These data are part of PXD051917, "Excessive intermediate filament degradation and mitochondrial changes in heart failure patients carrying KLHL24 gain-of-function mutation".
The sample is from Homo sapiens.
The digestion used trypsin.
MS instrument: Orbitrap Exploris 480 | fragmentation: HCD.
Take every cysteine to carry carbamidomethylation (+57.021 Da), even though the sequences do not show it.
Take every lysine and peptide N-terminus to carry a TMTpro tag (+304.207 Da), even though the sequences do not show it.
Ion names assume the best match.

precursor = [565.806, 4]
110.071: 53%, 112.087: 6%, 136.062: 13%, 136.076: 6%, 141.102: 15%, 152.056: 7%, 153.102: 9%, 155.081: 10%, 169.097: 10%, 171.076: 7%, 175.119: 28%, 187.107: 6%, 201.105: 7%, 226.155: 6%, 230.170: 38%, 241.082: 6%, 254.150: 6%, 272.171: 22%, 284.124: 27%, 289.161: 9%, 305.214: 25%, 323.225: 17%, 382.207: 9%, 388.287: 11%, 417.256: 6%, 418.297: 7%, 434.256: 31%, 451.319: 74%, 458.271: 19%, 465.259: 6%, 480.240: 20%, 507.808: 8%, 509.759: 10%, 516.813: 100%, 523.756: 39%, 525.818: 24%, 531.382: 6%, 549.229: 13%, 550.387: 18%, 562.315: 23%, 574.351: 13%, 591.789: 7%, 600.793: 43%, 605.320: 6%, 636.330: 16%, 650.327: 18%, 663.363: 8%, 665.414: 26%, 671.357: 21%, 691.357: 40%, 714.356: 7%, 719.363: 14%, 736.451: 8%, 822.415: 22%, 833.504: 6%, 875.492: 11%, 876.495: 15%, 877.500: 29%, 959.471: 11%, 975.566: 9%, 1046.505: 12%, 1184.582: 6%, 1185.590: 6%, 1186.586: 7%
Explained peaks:
110.071,immonium H
254.150,PGV internal
284.124,PAD internal
305.214,cleaved tag
382.207,PGVQ internal
417.256,y5++
434.256,b1
451.319,y1
480.240,b6++
523.756,b7++
550.387,y2
591.789,b9-H2O++
600.793,b9++
650.327,b10++
665.414,y3
714.356,b11++
736.451,y4
822.415,b5
833.504,y5
959.471,b6
1046.505,b7
Call: ETGTEHSPGVQPADVK (0.99)
Molecular formula: C85[13C]14H160N22[15N]4O33
Share of listed intensity explained: 42%
Backbone bonds with an ion: 11 of 15
Source protein: Mth938 domain-containing protein (AAMDC, Q9H7C9)
Protein positions: 40-55
Precursor neutral mass: 2259.195 Da